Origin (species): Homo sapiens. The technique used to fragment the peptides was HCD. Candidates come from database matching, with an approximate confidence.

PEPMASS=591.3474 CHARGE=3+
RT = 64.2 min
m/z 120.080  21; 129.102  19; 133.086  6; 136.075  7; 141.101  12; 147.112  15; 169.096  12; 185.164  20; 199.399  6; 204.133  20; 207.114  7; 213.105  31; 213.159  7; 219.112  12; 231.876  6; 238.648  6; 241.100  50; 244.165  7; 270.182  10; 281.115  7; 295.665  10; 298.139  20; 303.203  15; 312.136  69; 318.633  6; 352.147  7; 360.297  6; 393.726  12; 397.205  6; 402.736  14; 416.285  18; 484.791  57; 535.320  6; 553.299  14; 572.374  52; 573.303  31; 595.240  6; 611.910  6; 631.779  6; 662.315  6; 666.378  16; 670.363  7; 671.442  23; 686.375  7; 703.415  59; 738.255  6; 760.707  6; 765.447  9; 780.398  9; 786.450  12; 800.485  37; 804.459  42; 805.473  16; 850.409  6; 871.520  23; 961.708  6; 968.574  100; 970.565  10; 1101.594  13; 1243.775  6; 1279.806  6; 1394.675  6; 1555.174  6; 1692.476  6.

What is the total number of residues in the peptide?
Number of residues: 17.

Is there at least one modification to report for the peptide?
No modification to report.

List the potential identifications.
KTFVNITPAEVGVLVGK
Match confidence: high, 99%
Close rivals: none

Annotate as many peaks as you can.
120.080 -> immonium F, 129.102 -> y(1)-H2O, 141.101 -> int(PA-CO), 147.112 -> y(1), 169.096 -> int(PA), 185.164 -> int(VL-CO), 204.133 -> y(2), 213.159 -> int(VL), 238.648 -> b(4)(2+), 270.182 -> int(GVL), 295.665 -> b(5)(2+), 298.139 -> int(PAE), 303.203 -> y(3), 393.726 -> b(7)-H2O(2+), 397.205 -> int(PAEV), 402.736 -> b(7)(2+), 416.285 -> y(4), 484.791 -> y(10)(2+), 535.320 -> y(11)(2+), 553.299 -> int(PAEVGV), 572.374 -> y(6), 573.303 -> b(5)-NH3, 670.363 -> b(13)-NH3(2+), 671.442 -> y(7), 686.375 -> b(6)-NH3, 703.415 -> b(6), 786.450 -> b(7)-H2O, 800.485 -> y(8), 804.459 -> b(7), 871.520 -> y(9), 968.574 -> y(10), 1101.594 -> b(10)

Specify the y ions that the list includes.
y1, y2, y3, y4, y6, y7, y8, y9, y10 and y11.

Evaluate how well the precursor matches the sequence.
Taking 591.3487 as the calculated m/z, the error equals -2.3 ppm.

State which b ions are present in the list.
b4, b5, b6, b7 and b10.